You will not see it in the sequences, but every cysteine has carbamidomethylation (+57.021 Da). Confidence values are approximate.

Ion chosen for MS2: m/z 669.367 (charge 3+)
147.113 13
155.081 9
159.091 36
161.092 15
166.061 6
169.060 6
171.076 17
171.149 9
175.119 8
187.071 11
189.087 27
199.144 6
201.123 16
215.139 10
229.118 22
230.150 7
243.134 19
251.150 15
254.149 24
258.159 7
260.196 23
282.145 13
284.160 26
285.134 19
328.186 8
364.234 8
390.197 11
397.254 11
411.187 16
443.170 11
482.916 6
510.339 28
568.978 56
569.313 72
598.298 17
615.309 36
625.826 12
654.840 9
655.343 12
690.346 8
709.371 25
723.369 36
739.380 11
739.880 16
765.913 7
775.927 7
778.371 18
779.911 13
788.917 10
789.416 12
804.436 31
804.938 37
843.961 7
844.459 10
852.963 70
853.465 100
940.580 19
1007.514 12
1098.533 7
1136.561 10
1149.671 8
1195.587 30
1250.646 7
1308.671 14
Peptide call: TSLPGGCAIGTRPIDLHLK
Estimated probability: 99%
Lower-ranked matches: none in contention
PTMs: only the fixed ones | Formula: C87H148N26O26S | Matched intensity: 49% | Cleavages seen: 9 of 18 | Protein match: UDP-N-acetylglucosamine 1-carboxyvinyltransferase (murA, A0A1H2R0B2) | Neutral mass: 2005.079 Da | Residues whose order the peaks leave open: T1-S2, G6-I9, G10-D15
Matched peaks: 147.113 = y1; 161.092 = a2; 171.076 = b2-18; 189.087 = b2; 260.196 = y2; 284.160 = b3-18; 364.234 = internal LHL; 397.254 = y3; 443.170 = internal PGGCA; 510.339 = y4; 568.978 = y16^3; 569.313 = y16^3 iso1; 739.880 = b15-18^2; 775.927 = y14^2; 804.436 = y15^2; 804.938 = y15^2 iso1; 843.961 = y16-18^2; 844.459 = y16-18^2 iso1; 852.963 = y16^2; 853.465 = y16^2 iso1; 1149.671 = y10

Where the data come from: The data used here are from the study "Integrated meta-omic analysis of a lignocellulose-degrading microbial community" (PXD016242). Experimental condition: organism: SEM1b microbial consortium (Ruminiclostridium thermocellum, Coprothermobacter proteolyticus, Methanothermobacter thermautotrophicus and others); material: cells from culture; medium: spruce cellulose medium; time: 13 h. The peptides come from proteins digested with trypsin. Setup: Q Exactive, HCD.